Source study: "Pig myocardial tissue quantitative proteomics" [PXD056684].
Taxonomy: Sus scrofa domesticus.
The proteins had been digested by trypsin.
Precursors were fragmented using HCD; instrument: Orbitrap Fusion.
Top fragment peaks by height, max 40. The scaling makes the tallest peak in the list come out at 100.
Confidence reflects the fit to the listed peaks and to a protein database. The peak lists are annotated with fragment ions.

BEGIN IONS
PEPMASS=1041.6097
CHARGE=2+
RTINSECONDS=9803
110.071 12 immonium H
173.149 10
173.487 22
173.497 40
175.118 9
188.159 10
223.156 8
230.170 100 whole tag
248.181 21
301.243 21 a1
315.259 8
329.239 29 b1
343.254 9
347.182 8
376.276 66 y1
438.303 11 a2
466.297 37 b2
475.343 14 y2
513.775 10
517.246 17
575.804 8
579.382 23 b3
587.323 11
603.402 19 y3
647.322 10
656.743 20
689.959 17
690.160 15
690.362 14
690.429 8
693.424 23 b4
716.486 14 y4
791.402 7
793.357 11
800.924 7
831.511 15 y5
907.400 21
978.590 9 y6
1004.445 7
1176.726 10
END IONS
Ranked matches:
1. (+229.16)-VHINPNSLFDIQVK(+229.16), confident
PTMs: a TMT 6/10/11-plex tag on the N-terminus and a TMT 6/10/11-plex tag on K14; Elemental formula: C90[13C]8H158N22[15N]2O25; Calculated mass: 2081.2039 Da; Bond coverage: 10 of 13; Measured neutral mass: 2081.205 Da; Stretches of unproven order: P5-L8
Another precursor seems to contribute: (+229.16)-DGDFENPILYSGAVK(+229.16) (2+), giving 517.246 [b3]; 793.357 [b5]; 907.400 [b6]; 1176.726 [y9]